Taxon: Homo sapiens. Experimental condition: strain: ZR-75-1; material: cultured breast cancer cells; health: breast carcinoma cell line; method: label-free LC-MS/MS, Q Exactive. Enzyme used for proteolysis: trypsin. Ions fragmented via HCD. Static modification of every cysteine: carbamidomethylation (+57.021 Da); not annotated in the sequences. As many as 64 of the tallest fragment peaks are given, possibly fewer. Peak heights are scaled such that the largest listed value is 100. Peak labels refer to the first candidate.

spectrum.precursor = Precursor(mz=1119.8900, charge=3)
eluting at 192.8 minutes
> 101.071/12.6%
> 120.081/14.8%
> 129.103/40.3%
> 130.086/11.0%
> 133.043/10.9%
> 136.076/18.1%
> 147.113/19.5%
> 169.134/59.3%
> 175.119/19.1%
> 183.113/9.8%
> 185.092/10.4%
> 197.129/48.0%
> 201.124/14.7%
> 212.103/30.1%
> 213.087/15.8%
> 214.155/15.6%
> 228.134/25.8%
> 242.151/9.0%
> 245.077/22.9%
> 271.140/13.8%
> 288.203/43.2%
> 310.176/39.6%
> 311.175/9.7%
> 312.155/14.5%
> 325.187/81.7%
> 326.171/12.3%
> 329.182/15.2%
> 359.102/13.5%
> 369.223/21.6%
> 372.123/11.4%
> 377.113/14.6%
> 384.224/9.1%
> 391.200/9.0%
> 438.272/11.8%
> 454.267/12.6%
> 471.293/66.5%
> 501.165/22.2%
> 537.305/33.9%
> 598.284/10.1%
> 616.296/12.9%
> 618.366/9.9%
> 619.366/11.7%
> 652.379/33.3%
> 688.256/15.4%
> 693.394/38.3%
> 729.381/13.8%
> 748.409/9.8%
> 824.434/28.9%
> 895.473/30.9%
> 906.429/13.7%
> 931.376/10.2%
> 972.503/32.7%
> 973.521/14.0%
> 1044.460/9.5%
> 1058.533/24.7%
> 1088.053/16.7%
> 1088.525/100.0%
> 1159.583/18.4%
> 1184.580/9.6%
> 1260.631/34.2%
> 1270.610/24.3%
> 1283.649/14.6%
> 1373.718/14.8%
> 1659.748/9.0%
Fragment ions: 147.113 -> y1+ +K | 310.176 -> y2+ +Y | 537.305 -> y4+ +NI | 693.394 -> y6+ +GV | 824.434 -> y7+ +M | 895.473 -> y8+ +A | 1058.533 -> y9+ +Y | 1159.583 -> y10+ +T | 1260.631 -> y11+ +T | 1373.718 -> y12+ +L | 228.134 -> b3+ +GAV | 329.182 -> b4+ +T | 616.296 -> b7+ +SEA | 729.381 -> b8+ +L | 972.503 -> b10+ +KD | 1184.580 -> b12+ +PD | 1283.649 -> b13+ +V | 1659.748 -> b16+ +CTD | 129.103 -> y1-H2O+ | 130.086 -> y1-NH3+ | 311.175 -> b4-H2O+ | 598.284 -> b7-H2O+ | 101.071 -> a2+ | 271.140 -> GVN internal | 312.155 -> PDV internal | 325.187 -> PVQ internal | 359.102 -> CTD-H2O internal | 377.113 -> CTD internal | 384.224 -> GVNI internal | 391.200 -> NIY internal | 438.272 -> PVQL internal | 454.267 -> LKDP internal | 133.043 -> Imm-C(cam) | 136.076 -> Imm-Y
Shortlist:
* GAVTSEALKDPDVCTDPVQLTTYAMGVNIYK via the M+1 peak, 0.90
Modified residues: only the fixed ones
Chemical formula: C146H234N36O50S2
Intensity explained: 50%
Organism: Homo sapiens
Stretches of unproven order: G1-V3, S5-A7, K9-D10, P11-D12, C14-D16, P17-Q19, G26-V27, N28-I29